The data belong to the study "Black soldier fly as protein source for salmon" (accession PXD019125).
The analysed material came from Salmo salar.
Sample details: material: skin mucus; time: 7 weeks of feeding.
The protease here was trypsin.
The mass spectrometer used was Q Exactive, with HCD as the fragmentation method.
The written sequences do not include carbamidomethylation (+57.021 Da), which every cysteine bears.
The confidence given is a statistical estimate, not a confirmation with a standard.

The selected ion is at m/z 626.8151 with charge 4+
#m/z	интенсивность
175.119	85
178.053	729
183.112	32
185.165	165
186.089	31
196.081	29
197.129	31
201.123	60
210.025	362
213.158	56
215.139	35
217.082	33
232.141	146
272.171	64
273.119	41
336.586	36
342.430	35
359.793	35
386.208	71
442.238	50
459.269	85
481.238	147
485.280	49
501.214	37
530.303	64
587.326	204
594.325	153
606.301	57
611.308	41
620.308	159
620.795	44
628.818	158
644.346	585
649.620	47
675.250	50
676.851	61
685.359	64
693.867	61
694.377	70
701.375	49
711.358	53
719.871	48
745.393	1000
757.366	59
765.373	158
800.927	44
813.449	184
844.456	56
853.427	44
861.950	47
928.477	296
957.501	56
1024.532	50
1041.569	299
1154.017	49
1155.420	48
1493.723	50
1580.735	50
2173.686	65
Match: ITEHIKFDTGNLCMVTGGANLGR
Probability correct: 0.99
Modifications: only the fixed ones
Chemical formula: C106H174N32O34S2
Calculated monoisotopic mass: 2503.2312 Da
Precursor mass error: +0.1 ppm
Share of listed intensity explained: 50%
Backbone bonds with an ion: 14 of 22
Neutral mass: 2503.231 Da
Marked peaks: 175.119 -> y1 | 232.141 -> y2 | 459.269 -> y4 | 530.303 -> y5 | 587.326 -> y6 | 644.346 -> y7 | 745.393 -> y8 | 844.456 -> y9 | 215.139 -> b2 | 481.238 -> b4 | 594.325 -> b5 | 628.818 -> b11++ | 685.359 -> b12++ | 765.373 -> b13++ | 442.238 -> y4-NH3 | 957.501 -> y10-H2O | 197.129 -> b2-H2O | 620.308 -> b11-NH3++ | 676.851 -> b12-NH3++ | 183.112 -> internal VT-H2O | 186.089 -> internal AN | 201.123 -> internal VT | 217.082 -> internal DT | 273.119 -> internal TGN